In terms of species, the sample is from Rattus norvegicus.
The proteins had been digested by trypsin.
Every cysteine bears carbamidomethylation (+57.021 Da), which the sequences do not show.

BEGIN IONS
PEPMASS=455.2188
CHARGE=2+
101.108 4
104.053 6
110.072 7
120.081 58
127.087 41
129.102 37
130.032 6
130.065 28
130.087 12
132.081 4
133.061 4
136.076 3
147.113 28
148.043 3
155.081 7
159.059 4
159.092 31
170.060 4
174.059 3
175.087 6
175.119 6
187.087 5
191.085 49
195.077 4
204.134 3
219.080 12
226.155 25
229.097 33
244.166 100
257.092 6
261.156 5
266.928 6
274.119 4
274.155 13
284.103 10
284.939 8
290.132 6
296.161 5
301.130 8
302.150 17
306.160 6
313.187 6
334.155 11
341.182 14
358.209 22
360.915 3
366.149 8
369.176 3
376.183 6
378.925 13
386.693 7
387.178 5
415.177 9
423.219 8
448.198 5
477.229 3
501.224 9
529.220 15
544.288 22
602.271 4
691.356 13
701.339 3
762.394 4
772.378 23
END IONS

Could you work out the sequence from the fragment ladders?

The neutral mass of the precursor (m/z 455.2188, 2+) is 908.423 Da.

y series read C-terminus first; origin at water plus a proton (19.018):
y1 147.113: +128.095 = K
y2 244.166: +97.053 = P
y3 358.209: +114.043 = N
y4 544.288: +186.079 = W
y5 691.356: +147.068 = F
y6 762.394: +71.038 = A
Remainder from the last y ion to MH+: 147.04 = M(+15.99)

The b-ion series, read from the N-terminus, with a start of 1.007 (one proton):
b2 219.080: +218.073 = tentatively A + M(+15.99), or M + S, order unknown
b3 366.149: +147.069 = F

It matches M[+15.9949]AFWNPK, which is 908.421 Da by calculation.

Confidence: 0.99
Labelled peaks: y1 (147.113), y2 (244.166), y3 (358.209), y4 (544.288), y5 (691.356), y6 (762.394), b2 (219.080), b3 (366.149), y1-H2O (129.102), y1-NH3 (130.087), y2-H2O (226.155), y3-NH3 (341.182), b2-CH4SO (155.081), b3-CH4SO (302.150), b5-CH4SO (602.271), a2 (191.085), precursor-CH4SO^2+ (423.219), int WN (301.130), int FW-CO (306.160), int FW (334.155), int FWN (448.198), immonium K (101.108), immonium M (104.053), immonium F (120.081), immonium W (159.092)